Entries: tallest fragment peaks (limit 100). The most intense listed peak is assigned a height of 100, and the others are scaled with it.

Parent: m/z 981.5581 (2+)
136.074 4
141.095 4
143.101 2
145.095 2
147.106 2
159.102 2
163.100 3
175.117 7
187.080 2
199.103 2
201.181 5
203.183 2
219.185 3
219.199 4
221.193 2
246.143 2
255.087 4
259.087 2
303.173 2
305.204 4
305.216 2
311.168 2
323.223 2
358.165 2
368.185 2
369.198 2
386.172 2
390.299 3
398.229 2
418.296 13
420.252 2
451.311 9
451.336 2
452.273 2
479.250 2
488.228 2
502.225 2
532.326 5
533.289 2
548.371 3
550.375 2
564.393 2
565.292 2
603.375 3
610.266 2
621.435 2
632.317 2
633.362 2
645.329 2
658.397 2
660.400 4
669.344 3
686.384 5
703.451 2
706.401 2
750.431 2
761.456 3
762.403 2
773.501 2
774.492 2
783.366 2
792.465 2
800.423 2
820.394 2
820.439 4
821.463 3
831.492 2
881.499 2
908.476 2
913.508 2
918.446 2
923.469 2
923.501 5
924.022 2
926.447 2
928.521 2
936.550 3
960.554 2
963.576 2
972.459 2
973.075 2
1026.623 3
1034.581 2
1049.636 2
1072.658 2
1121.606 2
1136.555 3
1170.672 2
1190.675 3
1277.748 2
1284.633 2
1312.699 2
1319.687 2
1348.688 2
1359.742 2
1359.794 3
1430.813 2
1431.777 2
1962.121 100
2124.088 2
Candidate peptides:
1. [iTRAQ8plex]-INAGIYLLNPSVLDR (prob. 0.90)
Modified residues: an iTRAQ 8-plex tag on the N-terminus
Molecular formula: C82[13C]7H148N23[15N]O25
Monoisotopic mass: 1961.1253 Da
Mass error: -12.0 ppm
Share of listed intensity explained: 44%
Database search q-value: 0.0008
Protein: mannose-1-phosphate guanylyltransferase (Ahy_A07g032032, A0A444YCY5)
Observed mass: 1961.102 Da
Stretches of unproven order: I5-Y6, P10-D14
Identified fragments: Imm-Y (136.07); y1 (175.12); a1 (390.30); b1 (418.30); b3 (603.38); b4 (660.40); y6-NH3 (669.34); y6 (686.38); y7 (800.42); y8 (913.51); b6 (936.55); precursor-NH3++ (973.08); b7 (1049.64); y12 (1359.74); y13 (1430.81); precursor (1962.12)

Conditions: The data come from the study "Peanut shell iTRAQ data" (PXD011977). The biological material was derived from Arachis hypogaea. Experimental condition: run type: fraction series; material: shell; extract: high-pH reversed-phase peptide fraction; itraq channels: mixed treatment conditions. Digestion: trypsin. The instrument in this experiment was TripleTOF 5600.